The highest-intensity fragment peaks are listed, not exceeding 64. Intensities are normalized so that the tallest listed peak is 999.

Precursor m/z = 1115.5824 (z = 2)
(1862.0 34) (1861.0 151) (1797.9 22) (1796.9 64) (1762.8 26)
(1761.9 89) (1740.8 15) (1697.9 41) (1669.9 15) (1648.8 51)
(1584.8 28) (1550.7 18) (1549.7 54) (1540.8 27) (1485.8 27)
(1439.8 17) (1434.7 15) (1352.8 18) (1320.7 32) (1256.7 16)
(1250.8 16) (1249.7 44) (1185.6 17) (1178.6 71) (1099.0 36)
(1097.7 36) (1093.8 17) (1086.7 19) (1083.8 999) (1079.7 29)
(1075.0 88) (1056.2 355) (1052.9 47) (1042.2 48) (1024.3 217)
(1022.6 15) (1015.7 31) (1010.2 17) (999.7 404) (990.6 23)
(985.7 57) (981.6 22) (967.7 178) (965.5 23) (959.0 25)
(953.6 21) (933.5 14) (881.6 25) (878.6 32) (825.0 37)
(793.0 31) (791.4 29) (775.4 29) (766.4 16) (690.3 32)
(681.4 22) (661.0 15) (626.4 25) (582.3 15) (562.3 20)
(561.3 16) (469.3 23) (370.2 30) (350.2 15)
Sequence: (+229.16)-M(+15.99)IAETSSGGVAANDVIVHIT [almost certain]
PTMs: a TMT 6/10/11-plex tag on the N-terminus and oxidation on M1; Theoretical neutral mass: 2229.1514 Da; Explained intensity: 41%; Backbone bonds with an ion: 15 of 19; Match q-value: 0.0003; Species: Homo sapiens; Stretches of unproven order: M1-E4
Fragment ions:
(1862.0 34) [b(17)+ isotope] (1861.0 151) [b(17)+] (1797.9 22) [unassigned] (1796.9 64) [unassigned] (1762.8 26) [b(16)+ isotope]
(1761.9 89) [b(16)+] (1740.8 15) [unassigned] (1697.9 41) [unassigned] (1669.9 15) [unassigned] (1648.8 51) [b(15)+]
(1584.8 28) [unassigned] (1550.7 18) [b(14)+ isotope] (1549.7 54) [b(14)+] (1540.8 27) [y(16)+] (1485.8 27) [unassigned]
(1439.8 17) [unassigned] (1434.7 15) [b(13)+] (1352.8 18) [unassigned] (1320.7 32) [b(12)+] (1256.7 16) [unassigned]
(1250.8 16) [b(11)+ isotope] (1249.7 44) [b(11)+] (1185.6 17) [unassigned] (1178.6 71) [b(10)+] (1099.0 36) [unassigned]
(1097.7 36) [unassigned] (1093.8 17) [unassigned] (1086.7 19) [unassigned] (1083.8 999) [unassigned] (1079.7 29) [b(9)+]
(1075.0 88) [unassigned] (1056.2 355) [b(19)++] (1052.9 47) [unassigned] (1042.2 48) [unassigned] (1024.3 217) [unassigned]
(1022.6 15) [unassigned] (1015.7 31) [unassigned] (1010.2 17) [unassigned] (999.7 404) [b(18)++] (990.6 23) [unassigned]
(985.7 57) [unassigned] (981.6 22) [y(9)+] (967.7 178) [unassigned] (965.5 23) [b(7)+] (959.0 25) [unassigned]
(953.6 21) [unassigned] (933.5 14) [unassigned] (881.6 25) [unassigned] (878.6 32) [b(6)+] (825.0 37) [unassigned]
(793.0 31) [unassigned] (791.4 29) [b(5)+] (775.4 29) [unassigned] (766.4 16) [unassigned] (690.3 32) [b(4)+]
(681.4 22) [y(6)+] (661.0 15) [unassigned] (626.4 25) [unassigned] (582.3 15) [y(5)+] (562.3 20) [unassigned]
(561.3 16) [unassigned] (469.3 23) [y(4)+] (370.2 30) [y(3)+] (350.2 15) [unassigned]

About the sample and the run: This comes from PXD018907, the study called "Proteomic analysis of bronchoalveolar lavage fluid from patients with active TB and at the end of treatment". Sampled organism(s): Homo sapiens. Conditions of this sample: material: bronchoalveolar lavage fluid supernatant; mixed groups: active TB pretreatment and end of treatment in one TMT set; extract: albumin and IgG depleted, C18 StageTip fractionated peptides; fraction: fraction 3. Enzymatic digestion was performed using trypsin. Tandem mass spectra were obtained on Orbitrap Fusion Lumos by means of CID fragmentation. Fragment masses are of low resolution, good to about 0.5 m/z.